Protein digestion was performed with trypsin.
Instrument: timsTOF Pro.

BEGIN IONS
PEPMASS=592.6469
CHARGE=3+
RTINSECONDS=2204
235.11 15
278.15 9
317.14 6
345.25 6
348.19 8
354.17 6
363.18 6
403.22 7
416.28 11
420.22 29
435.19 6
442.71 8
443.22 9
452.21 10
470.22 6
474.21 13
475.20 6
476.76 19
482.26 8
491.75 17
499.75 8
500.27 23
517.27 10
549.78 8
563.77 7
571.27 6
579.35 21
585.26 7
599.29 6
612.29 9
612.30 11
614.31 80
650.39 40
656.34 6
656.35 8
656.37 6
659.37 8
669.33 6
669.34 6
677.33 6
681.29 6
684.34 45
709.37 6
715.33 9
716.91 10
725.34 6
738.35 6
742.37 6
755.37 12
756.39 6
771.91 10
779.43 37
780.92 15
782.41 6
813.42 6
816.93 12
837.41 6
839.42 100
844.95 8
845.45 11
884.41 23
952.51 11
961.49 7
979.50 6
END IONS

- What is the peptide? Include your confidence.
  SGAENKPAELEAYAVVK
How sure: confident
Not ruled out: none

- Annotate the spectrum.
  345.25 [y3], 416.28 [y4], 435.19 [int(EAYA)], 442.71 [b9++], 563.77 [b11++], 579.35 [y5], 599.29 [b12++], 650.39 [y6], 659.37 [y12++], 755.37 [b8], 771.91 [y14-H2O++], 779.43 [y7], 780.92 [y14++], 844.95 [y16++], 845.45 [y16++ iso1], 884.41 [b9], 979.50 [b10-H2O]

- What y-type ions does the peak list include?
  y3, y4, y5, y6, y7, y12, y14 and y16.

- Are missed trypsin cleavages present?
  No missed cleavages.

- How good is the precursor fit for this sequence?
  Theoretical m/z = 592.6440, thus error = +4.9 ppm.